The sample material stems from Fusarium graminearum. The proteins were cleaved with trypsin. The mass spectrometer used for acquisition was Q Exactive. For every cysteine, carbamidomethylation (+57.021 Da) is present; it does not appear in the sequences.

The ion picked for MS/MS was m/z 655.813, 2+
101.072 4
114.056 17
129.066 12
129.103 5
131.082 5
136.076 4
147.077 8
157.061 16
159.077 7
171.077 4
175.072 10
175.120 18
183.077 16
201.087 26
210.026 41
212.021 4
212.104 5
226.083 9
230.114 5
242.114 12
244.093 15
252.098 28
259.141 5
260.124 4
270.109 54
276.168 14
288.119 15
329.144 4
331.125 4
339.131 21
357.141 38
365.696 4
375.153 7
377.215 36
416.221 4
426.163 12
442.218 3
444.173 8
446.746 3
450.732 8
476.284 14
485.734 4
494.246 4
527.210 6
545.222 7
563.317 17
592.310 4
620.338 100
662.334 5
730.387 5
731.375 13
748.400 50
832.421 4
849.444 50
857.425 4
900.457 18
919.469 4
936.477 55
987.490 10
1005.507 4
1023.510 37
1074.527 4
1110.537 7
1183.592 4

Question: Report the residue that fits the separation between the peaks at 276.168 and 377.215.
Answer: That is a gap of 101.047, so it matches threonine (T) (residue mass 101.048).

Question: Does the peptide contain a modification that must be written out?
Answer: Yes, it carries acetylation on the N-terminus.

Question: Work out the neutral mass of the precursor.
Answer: The m/z less the proton mass (1.00728), all multiplied by 2, is 1309.611 Da.

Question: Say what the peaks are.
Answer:
  175.120 y1
  276.168 y2
  377.215 y3
  476.284 y4
  563.317 y5
  620.338 y6
  748.400 y7
  849.444 y8
  936.477 y9
  1023.510 y10
  1110.537 y11
  114.056 b1
  201.087 b2
  288.119 b3
  375.153 b4
  259.141 y2-NH3
  730.387 y7-H2O
  731.375 y7-NH3
  365.696 y7-H2O^2
  832.421 y8-NH3
  416.221 y8-H2O^2
  1005.507 y10-H2O
  183.077 b2-H2O
  270.109 b3-H2O
  357.141 b4-H2O
  444.173 b5-H2O
  545.222 b6-H2O
  260.124 a3
  147.077 int. SS-CO
  157.061 int. SS-H2O
  175.072 int. SS
  212.104 int. TQ-H2O
  230.114 int. TQ
  101.072 imm. Q

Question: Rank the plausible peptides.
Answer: [Acetyl]-ASSSSTQGSVTTR
Probability correct: 99%
Alternative assignments: none close

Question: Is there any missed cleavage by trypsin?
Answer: The peptide contains none.

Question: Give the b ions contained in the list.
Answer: b1, b2, b3 and b4.